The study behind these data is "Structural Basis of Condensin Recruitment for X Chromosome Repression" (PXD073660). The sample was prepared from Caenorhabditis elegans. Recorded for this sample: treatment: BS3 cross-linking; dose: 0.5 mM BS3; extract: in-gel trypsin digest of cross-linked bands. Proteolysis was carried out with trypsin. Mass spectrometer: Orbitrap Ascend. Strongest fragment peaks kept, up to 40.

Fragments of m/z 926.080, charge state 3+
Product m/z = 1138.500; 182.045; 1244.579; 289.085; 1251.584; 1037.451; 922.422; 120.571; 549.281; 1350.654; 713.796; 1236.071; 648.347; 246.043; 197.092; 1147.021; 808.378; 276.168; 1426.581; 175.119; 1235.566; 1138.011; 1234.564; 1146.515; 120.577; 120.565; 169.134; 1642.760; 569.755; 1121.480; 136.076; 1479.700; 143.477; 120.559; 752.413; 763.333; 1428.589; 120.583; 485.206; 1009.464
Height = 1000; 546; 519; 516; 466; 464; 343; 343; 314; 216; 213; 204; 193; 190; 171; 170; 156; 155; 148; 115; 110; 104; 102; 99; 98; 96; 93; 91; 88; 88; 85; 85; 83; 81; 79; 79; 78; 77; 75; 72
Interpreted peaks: 136.076 imm(Y); 175.119 y1; 276.168 y2; 289.085 b2; 485.206 b4; 549.281 y4; 569.755 y9++; 648.347 y5; 713.796 b11++; 763.333 b12++; 808.378 y6; 922.422 y7; 1037.451 y8; 1121.480 y9-NH3; 1138.011 y18-NH3++; 1138.500 y9; 1146.515 y18++; 1147.021 y18++ iso1; 1234.564 y10-NH3; 1235.566 y20-H2O++; 1236.071 y20-NH3++; 1244.579 y20++; 1251.584 y10; 1350.654 y11; 1426.581 b11; 1479.700 y12; 1642.760 y13
Possible peptides: {"(+42.01)-DMPVENYDKYEVLTDNC(+57.02)VC(+57.02)ITR": 0.80, "something unlisted": 0.20}
Observed mass: 2775.218 Da